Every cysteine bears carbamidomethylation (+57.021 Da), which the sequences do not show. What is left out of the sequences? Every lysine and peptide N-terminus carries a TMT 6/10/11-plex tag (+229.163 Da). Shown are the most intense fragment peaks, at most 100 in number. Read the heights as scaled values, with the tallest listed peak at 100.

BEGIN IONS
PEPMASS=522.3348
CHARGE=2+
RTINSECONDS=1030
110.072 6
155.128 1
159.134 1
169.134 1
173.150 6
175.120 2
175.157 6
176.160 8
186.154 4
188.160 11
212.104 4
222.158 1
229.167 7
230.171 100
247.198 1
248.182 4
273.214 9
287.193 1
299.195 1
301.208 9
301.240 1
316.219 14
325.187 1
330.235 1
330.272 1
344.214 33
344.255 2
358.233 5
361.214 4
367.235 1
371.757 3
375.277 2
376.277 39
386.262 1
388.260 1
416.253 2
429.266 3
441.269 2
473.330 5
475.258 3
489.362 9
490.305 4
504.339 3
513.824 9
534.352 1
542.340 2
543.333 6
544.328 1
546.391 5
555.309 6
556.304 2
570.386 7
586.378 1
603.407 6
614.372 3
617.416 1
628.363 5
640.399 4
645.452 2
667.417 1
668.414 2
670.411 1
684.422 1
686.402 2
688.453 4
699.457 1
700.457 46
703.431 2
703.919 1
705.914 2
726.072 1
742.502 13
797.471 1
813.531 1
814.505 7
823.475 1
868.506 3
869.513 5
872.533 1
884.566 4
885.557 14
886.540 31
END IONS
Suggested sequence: GGPGGLK (high, 99%)
Calculated monoisotopic mass: 1042.6541 Da | Matched intensity: 52% | Bond coverage: 6 of 6 | Source protein: Spermatogenesis-associated protein 8 (SPATA8, Q6RVD6)
Peak annotations: y1 +K at 376.28; y2 +L at 489.36; y3 +G at 546.39; y4 +G at 603.41; y5 +P at 700.46; b1 +G at 287.19; b2 +G at 344.21; b3 +P at 441.27; b5 +GG at 555.31; y4-NH3 at 586.38; a2 at 316.22; parent-NH3++ at 513.82; internal GPG at 212.10; internal PGGL at 325.19; cleaved tag at 230.17

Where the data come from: Sampled organism(s): Homo sapiens. Sample conditions: run type: fraction series; material: synovial tissue; mixed groups: rheumatoid arthritis pools and osteoarthritis pools; extract: high pH reversed-phase peptide fraction. Protein cleavage by trypsin. The measurements used Q Exactive as the mass spectrometer and HCD for fragmentation.